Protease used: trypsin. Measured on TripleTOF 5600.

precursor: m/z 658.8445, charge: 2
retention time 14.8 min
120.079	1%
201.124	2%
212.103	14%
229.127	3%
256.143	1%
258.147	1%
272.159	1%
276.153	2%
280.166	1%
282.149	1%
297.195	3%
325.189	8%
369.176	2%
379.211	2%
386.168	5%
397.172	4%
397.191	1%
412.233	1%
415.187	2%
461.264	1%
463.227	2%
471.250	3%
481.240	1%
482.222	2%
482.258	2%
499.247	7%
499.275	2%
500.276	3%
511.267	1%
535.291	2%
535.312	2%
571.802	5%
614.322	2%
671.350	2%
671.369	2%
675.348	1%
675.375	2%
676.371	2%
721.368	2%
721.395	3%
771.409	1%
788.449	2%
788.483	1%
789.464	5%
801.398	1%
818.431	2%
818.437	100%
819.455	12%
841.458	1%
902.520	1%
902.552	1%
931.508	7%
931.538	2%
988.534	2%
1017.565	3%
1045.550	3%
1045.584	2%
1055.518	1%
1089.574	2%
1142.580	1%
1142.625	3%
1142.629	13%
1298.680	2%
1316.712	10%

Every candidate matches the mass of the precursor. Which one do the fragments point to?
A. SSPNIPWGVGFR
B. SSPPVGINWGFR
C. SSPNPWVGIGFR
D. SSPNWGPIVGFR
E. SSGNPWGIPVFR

A, sequence SSPNIPWGVGFR. Number of matched b and y ions: 11 for A, 6 for B, 7 for C, 7 for D and 3 for E.

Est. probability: 0.99
Explained peaks:
120.079 F immonium
379.211 y3
386.168 b4
471.250 a5
481.240 b5-H2O
482.222 b5-NH3
499.247 b5
535.291 y5
571.802 y10++
721.368 y6
801.398 y7-NH3
818.431 y7
931.508 y8
1045.550 y9
1142.580 b11
1142.625 y10